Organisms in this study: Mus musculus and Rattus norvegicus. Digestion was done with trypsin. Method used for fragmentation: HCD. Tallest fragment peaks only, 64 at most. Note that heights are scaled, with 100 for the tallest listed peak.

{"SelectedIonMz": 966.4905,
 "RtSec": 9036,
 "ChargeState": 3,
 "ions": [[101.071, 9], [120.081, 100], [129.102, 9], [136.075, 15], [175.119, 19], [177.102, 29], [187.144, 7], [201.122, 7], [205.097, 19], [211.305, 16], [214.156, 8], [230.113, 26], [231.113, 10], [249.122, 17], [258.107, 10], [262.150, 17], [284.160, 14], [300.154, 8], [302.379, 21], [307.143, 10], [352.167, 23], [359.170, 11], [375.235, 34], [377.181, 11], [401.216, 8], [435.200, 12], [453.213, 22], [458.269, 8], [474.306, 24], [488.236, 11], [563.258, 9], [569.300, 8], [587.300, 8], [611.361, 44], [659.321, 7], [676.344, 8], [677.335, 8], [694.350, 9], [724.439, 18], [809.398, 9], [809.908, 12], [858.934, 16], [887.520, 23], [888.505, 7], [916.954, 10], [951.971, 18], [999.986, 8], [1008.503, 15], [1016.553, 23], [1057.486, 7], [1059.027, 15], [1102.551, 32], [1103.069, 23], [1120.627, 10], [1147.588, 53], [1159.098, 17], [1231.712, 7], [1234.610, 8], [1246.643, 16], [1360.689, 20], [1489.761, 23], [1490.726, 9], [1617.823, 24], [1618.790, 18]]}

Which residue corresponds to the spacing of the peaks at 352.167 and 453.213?
The interval measures 101.046 and matches threonine (T), residue mass 101.048.

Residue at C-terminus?
R = arginine.

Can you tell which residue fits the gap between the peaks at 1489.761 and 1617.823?
The match is glutamine (Q): gap 128.062, residue mass 128.059.

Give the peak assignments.
175.119 y1
262.150 y2
375.235 y3
474.306 y4
611.361 y5
724.439 y6
887.520 y7
1016.553 y8
1147.588 y9
1246.643 y10
1360.689 y11
1489.761 y12
1617.823 y13
809.398 y13^2
858.934 y14^2
951.971 y16^2
1008.503 y17^2
1059.027 y18^2
1102.551 y19^2
1159.098 y20^2
205.097 b2
352.167 b3
453.213 b4
694.350 b6
999.986 y17-NH3^2
435.200 b4-H2O
563.258 b5-H2O
676.344 b6-H2O
677.335 b6-NH3
177.102 a2
201.122 internal IS
230.113 internal TQ
231.113 internal VM
249.122 internal FT
258.107 internal QE
300.154 internal LAD
359.170 internal FTQ-H2O
377.181 internal FTQ
101.071 imm Q
120.081 imm F
136.075 imm Y
809.908 y13^2+i
1103.069 y19^2+i

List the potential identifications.
GFFTQISTLADVQENVMEYLHVLSR
How sure: high

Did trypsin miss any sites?
The peptide contains none.

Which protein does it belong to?
Voltage-dependent calcium channel subunit alpha-2/delta-3 (Cacna2d3, Q9Z1L5, Mus musculus), residues 416 to 440 (other genes whose proteins hold it: 1).

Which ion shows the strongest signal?
m/z 120.081 = imm F; the immonium ion of phenylalanine.

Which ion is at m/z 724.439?
At m/z 724.439: y6, corresponding to the last 6 residues (LHVLSR), charge 1+.